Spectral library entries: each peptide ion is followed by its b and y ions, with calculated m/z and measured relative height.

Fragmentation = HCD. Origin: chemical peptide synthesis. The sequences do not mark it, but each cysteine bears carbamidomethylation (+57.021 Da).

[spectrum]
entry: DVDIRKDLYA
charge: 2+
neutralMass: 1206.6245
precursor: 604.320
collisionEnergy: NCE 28
(215.103,520) [b2+]
(253.118,690) [y2+]
(330.130,380) [b3+]
(366.202,40) [y3+]
(421.722,200) [b7++]
(439.758,1000) [y7++]
(443.214,20) [b4+]
(478.264,250) [b8++]
(497.272,390) [y8++]
(546.806,780) [y9++]
(559.796,770) [b9++]
(599.315,120) [b5+]
(609.324,50) [y5+]
(727.410,90) [b6+]
(765.425,110) [y6+]
(842.437,330) [b7+]
(878.509,120) [y7+]
(955.521,460) [b8+]
(993.536,340) [y8+]
(1118.584,20) [b9+]

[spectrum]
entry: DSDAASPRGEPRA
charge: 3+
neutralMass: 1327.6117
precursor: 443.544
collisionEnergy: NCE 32
(203.066,230) [b2+]
(318.093,120) [b3+]
(343.209,760) [y3+]
(391.717,70) [y7++]
(435.233,440) [y8++]
(470.752,870) [y9++]
(506.270,970) [y10++]
(529.273,50) [y5+]
(563.784,1000) [y11++]
(607.300,130) [y12++]

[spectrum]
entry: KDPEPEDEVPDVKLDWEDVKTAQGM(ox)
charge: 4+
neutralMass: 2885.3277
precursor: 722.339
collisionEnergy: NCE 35
(166.053,1000) [y1+]
(223.075,558) [y2+]
(244.129,263) [b2+]
(341.182,53) [b3+]
(348.664,42) [b6++]
(351.133,105) [y3+]
(406.177,63) [b7++]
(422.170,74) [y4+]
(470.225,674) [b4+]
(470.698,126) [b8++]
(497.729,21) [y9++]
(520.233,42) [b9++]
(523.218,116) [y5+]
(567.277,42) [b5+]
(651.313,274) [y6+]
(696.320,210) [b6+]
(750.381,168) [y7+]
(768.872,63) [y13++]
(811.347,431) [b7+]
(818.406,137) [y14++]
(865.408,137) [y8+]
(924.446,379) [y16++]
(940.389,916) [b8+]
(994.451,53) [y9+]
(1011.471,53) [b17++]
(1039.458,210) [b9+]
(1068.984,42) [b18++]
(1118.518,32) [b19++]
(1180.530,63) [y10+]
(1251.538,32) [b11+]
(1295.557,42) [y11+]

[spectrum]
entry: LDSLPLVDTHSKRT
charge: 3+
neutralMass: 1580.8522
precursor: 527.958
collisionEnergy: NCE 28
(229.118,150) [b2+]
(316.150,130) [b3+]
(365.204,30) [y6++]
(429.234,10) [b4+]
(472.251,40) [y8++]
(491.294,10) [y4+]
(528.793,40) [y9++]
(577.320,1000) [y10++]
(628.353,10) [y5+]
(633.862,60) [y11++]
(677.378,300) [y12++]
(729.400,20) [y6+]
(734.891,160) [y13++]
(844.427,30) [y7+]
(943.496,20) [y8+]
(1153.632,10) [y10+]

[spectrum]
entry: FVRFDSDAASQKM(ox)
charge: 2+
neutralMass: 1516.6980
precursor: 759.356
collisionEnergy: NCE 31
(166.053,230) [y1+]
(294.148,800) [y2+]
(422.207,110) [y3+]
(434.203,80) [b7++]
(469.722,160) [b8++]
(505.241,110) [b9++]
(509.239,140) [y4+]
(548.757,110) [b10++]
(580.276,70) [y5+]
(651.313,180) [y6+]
(665.341,350) [b5+]
(685.822,90) [y12++]
(752.373,90) [b6+]
(867.400,650) [b7+]
(938.437,440) [b8+]
(1009.474,810) [b9+]
(1096.506,630) [b10+]
(1224.564,1000) [b11+]
(1352.659,170) [b12+]

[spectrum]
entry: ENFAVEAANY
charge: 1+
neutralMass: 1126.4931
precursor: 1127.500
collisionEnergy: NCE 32
(182.081,32) [y1+]
(244.093,591) [b2+]
(296.124,194) [y2+]
(367.161,54) [y3+]
(391.161,1000) [b3+]
(438.198,32) [y4+]
(462.198,989) [b4+]
(561.267,409) [b5+]
(567.241,43) [y5+]
(690.309,290) [b6+]
(761.346,226) [b7+]
(832.384,75) [b8+]

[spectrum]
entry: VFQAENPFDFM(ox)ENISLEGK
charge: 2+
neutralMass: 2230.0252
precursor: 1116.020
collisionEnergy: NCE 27
(147.113,40) [y1+]
(204.134,410) [y2+]
(247.144,200) [b2+]
(333.177,330) [y3+]
(375.203,560) [b3+]
(446.240,400) [b4+]
(533.293,740) [y5+]
(575.282,340) [b5+]
(646.377,120) [y6+]
(689.325,480) [b6+]
(760.420,160) [y7+]
(771.861,270) [y13++]
(786.378,30) [b7+]
(828.882,90) [y14++]
(889.463,150) [y8+]
(928.922,10) [y16++]
(933.446,50) [b8+]
(992.951,80) [y17++]
(1036.498,170) [y9+]
(1048.473,50) [b9+]
(1066.486,20) [y18++]
(1183.566,240) [y10+]
(1195.542,40) [b10+]
(1298.593,240) [y11+]
(1342.577,20) [b11+]
(1445.662,120) [y12+]
(1542.714,1000) [y13+]
(1656.757,290) [y14+]
(1698.747,50) [b14+]
(1785.779,90) [b15+]
(1856.837,80) [y16+]

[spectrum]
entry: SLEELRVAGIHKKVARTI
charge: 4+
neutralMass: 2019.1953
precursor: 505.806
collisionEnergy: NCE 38
(132.102,150) [y1+]
(201.123,290) [b2+]
(233.150,20) [y2+]
(344.229,30) [y6++]
(389.251,20) [y3+]
(408.277,160) [y7++]
(460.288,170) [y4+]
(476.806,180) [y8++]
(483.644,50) [y13+++]
(521.339,190) [y14+++]
(559.356,450) [y5+]
(561.859,40) [y10++]
(564.353,160) [y15+++]
(597.378,40) [y11++]
(607.367,1000) [y16+++]
(645.062,100) [y17+++]
(646.912,60) [y12++]
(687.451,900) [y6+]
(815.546,350) [y7+]
(952.605,40) [y8+]

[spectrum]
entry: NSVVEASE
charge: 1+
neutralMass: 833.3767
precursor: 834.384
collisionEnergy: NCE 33
(148.060,50) [y1+]
(202.082,290) [b2+]
(235.092,210) [y2+]
(301.151,1000) [b3+]
(306.130,80) [y3+]
(400.219,210) [b4+]
(435.172,60) [y4+]
(529.262,50) [b5+]

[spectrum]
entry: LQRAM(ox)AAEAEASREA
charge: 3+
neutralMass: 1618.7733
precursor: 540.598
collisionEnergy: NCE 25
(219.098,20) [y2+]
(242.150,50) [b2+]
(267.138,30) [y5++]
(308.665,110) [b5++]
(331.659,40) [y6++]
(344.184,400) [b6++]
(367.177,140) [y7++]
(375.199,80) [y3+]
(379.703,500) [b7++]
(398.251,30) [b3+]
(431.699,50) [y8++]
(444.224,770) [b8++]
(462.231,500) [y4+]
(467.217,20) [y9++]
(469.288,30) [b4+]
(479.742,450) [b9++]
(533.268,1000) [y5+]
(544.264,290) [b10++]
(579.782,80) [b11++]
(616.324,100) [b5+]
(662.310,720) [y6+]
(687.361,170) [b6+]
(689.823,100) [y13++]
(701.349,50) [b13++]
(733.348,680) [y7+]
(753.852,80) [y14++]
(758.398,240) [b7+]
(765.870,40) [b14++]
(862.390,440) [y8+]
(887.440,250) [b8+]
(933.427,50) [y9+]
(958.477,110) [b9+]
(1004.464,20) [y10+]
(1087.520,10) [b10+]

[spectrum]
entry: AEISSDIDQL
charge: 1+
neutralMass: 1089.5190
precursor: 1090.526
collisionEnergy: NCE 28
(201.087,240) [b2+]
(260.160,180) [y2+]
(314.171,370) [b3+]
(375.187,250) [y3+]
(401.203,310) [b4+]
(488.271,80) [y4+]
(603.262,1000) [b6+]
(690.330,70) [y6+]
(716.346,280) [b7+]
(777.362,90) [y7+]
(831.373,190) [b8+]
(890.447,70) [y8+]
(959.432,170) [b9+]

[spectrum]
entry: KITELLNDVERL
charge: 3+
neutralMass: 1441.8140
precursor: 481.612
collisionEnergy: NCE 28
(132.102,80) [y1+]
(242.186,50) [b2+]
(258.661,40) [y4++]
(288.203,80) [y2+]
(293.184,10) [b5++]
(316.174,20) [y5++]
(343.234,50) [b3+]
(349.726,20) [b6++]
(373.196,80) [y6++]
(406.747,10) [b7++]
(417.246,800) [y3+]
(429.738,20) [y7++]
(464.261,60) [b8++]
(472.277,230) [b4+]
(516.314,430) [y4+]
(585.361,1000) [b5+]
(631.341,510) [y5+]
(656.367,20) [b11++]
(698.445,350) [b6+]
(745.384,710) [y6+]
(812.488,30) [b7+]
(858.468,30) [y7+]
(927.515,120) [b8+]